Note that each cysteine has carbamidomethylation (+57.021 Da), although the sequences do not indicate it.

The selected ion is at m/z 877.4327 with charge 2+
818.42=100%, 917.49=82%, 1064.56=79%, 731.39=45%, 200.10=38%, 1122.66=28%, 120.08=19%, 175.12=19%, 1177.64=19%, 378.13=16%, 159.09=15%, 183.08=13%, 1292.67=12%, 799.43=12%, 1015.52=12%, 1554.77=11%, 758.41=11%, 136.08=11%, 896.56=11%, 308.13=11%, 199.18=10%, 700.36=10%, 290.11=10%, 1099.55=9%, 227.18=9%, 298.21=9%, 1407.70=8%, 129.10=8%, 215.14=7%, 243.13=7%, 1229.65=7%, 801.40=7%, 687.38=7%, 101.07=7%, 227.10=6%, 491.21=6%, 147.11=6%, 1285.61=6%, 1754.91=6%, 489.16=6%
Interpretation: AQFDDLFVSPMQTVR
Est. probability: 0.99
Modified residues: none | Molecular formula: C78H120N20O24S | Calculated mass: 1752.8505 Da | Explained intensity: 67% | Protein match: Ubiquitin-like 1-activating enzyme E1A (Tb09.211.3610, Q38DE8) | Protein positions: 728-742 | Observed mass: 1752.851 Da | Order not shown by the fragments: A1-Q2, P10-V14
Marked peaks:
- y1 +R, 175.12
- y6, 731.39
- y7 +S, 818.42
- y8 +V, 917.49
- y9 +F, 1064.56
- y10 +L, 1177.64
- y11 +D, 1292.67
- y12 +D, 1407.70
- y13 +F, 1554.77
- b2 +AQ, 200.10
- y7-NH3, 801.40
- b2-NH3, 183.08
- internal FDD, 378.13
- internal FDDL, 491.21
- immonium Q, 101.07
- immonium F, 120.08

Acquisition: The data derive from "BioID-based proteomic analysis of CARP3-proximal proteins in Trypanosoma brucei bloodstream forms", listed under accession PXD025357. Biological source: Trypanosoma brucei. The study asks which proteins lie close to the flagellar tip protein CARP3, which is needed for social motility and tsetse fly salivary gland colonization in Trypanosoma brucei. BioID streptavidin enrichment; short SDS-PAGE single band, reduction, alkylation, in-gel trypsin digest; nanoLC C18 108 min gradient on Q Exactive, positive mode, top-12 data-dependent HCD. Digestion enzyme: trypsin. The instrument in this experiment was Q Exactive. Charge deconvolution was applied to those fragments whose charge was readable.